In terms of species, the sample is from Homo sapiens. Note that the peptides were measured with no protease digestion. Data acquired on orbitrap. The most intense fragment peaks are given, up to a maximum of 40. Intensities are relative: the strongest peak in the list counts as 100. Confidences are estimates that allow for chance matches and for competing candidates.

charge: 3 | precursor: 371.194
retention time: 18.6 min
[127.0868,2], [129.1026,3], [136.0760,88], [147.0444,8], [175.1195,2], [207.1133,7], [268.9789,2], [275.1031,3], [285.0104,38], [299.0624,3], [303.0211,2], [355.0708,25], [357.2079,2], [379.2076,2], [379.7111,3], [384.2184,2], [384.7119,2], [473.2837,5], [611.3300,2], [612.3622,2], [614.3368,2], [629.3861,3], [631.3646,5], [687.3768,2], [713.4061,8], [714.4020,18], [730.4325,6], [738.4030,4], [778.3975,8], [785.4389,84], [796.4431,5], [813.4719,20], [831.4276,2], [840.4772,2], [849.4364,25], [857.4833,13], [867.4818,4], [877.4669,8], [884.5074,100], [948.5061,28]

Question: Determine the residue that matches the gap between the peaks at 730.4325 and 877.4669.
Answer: With a residue mass of 147.0354, methionine (M) with oxidation matches the gap of 147.0344.

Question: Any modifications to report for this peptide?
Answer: Yes, the peptide has oxidation on M3.

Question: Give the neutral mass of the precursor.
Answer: Subtract 1.00728 from the m/z and multiply the result by 3: 1110.560 Da.

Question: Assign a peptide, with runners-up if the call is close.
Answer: YAM(+15.99)TRAQRV
Estimated confidence: 0.99
Alternative assignments: -

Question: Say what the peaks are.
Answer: {"Y immonium": 136.0760, "a2": 207.1133, "y6-17^2+": 357.2079, "y4": 473.2837, "y5-17": 612.3622, "y5": 629.3861, "y6-17": 713.4061, "y6": 730.4325, "y7-64": 813.4719, "y7": 877.4669, "y8-64": 884.5074, "y8": 948.5061}

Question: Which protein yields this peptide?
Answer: Catenin beta-1 (CTNNB1, P35222), residues 86 to 94.

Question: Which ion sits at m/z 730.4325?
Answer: The annotation at m/z 730.4325 is y6, which stands for the last 6 residues (TRAQRV), charge 1+.

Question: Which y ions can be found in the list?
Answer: y4, y5, y6, y7 and y8.